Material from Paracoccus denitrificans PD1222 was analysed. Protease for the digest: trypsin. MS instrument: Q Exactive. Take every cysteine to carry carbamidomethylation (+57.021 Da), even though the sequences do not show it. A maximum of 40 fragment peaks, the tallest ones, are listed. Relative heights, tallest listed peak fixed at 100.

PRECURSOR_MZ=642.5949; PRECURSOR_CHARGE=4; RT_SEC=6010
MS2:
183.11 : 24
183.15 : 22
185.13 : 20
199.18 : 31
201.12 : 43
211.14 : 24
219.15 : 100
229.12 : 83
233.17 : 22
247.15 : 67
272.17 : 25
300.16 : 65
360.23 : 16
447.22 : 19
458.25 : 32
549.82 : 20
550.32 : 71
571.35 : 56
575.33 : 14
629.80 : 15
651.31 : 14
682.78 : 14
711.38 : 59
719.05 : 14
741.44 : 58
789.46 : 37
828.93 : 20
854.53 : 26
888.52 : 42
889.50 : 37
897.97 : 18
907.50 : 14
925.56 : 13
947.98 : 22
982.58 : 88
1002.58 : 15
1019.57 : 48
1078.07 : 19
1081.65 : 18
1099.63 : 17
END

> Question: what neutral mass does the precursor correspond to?
In daltons, 2566.350, from (m/z − 1.00728) × 4.

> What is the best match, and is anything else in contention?
IDAIFITHGHEDHVGALGLLWPR (99%)

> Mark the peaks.
201.12 a2
229.12 b2
272.17 y2
300.16 b3
447.22 int. DAIF
458.25 y3
719.05 y19+++
741.44 y6
828.93 y15++
854.53 y7
925.56 y8
947.98 y17++
982.58 y9
1078.07 y19++
1081.65 y10
Probable co-eluting peptide: RLTPENPVMVFAPSVLR (3+, m/z 642.69): b6 711.38, y7 789.46, b8 907.50, y9 1019.57